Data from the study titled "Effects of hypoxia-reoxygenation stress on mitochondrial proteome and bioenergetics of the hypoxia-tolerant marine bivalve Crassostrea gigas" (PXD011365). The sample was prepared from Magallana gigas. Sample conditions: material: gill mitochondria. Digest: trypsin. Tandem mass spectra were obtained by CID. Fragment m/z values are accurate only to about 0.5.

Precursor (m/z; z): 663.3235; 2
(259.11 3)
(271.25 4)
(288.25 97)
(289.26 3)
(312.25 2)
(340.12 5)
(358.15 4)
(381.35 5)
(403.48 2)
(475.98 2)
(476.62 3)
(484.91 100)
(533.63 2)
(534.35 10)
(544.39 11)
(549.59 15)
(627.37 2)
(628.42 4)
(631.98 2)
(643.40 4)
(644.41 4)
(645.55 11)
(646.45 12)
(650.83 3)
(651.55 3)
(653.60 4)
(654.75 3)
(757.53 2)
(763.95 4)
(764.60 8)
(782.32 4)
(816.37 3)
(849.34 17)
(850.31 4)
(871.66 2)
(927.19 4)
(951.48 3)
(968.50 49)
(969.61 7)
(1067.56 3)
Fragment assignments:
m/z 381.35: y3
m/z 544.39: y4
m/z 643.40: y5
m/z 757.53: y6
m/z 968.50: y8
m/z 484.91: y8^2+
m/z 1067.56: y9
m/z 534.35: y9^2+
m/z 259.11: b2
m/z 358.15: b3
m/z 782.32: b7
m/z 951.48: y8-17
m/z 340.12: b3-18
m/z 969.61: y8 iso1
Best match: EEVPNNVYSFK
Estimated probability: 99%
Close rivals: none in contention
Precursor error: +1.9 ppm
Cleavages seen: 6 of 10
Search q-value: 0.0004
Observed mass: 1324.632 Da
Order taken from the database: P4-N5, S9-K11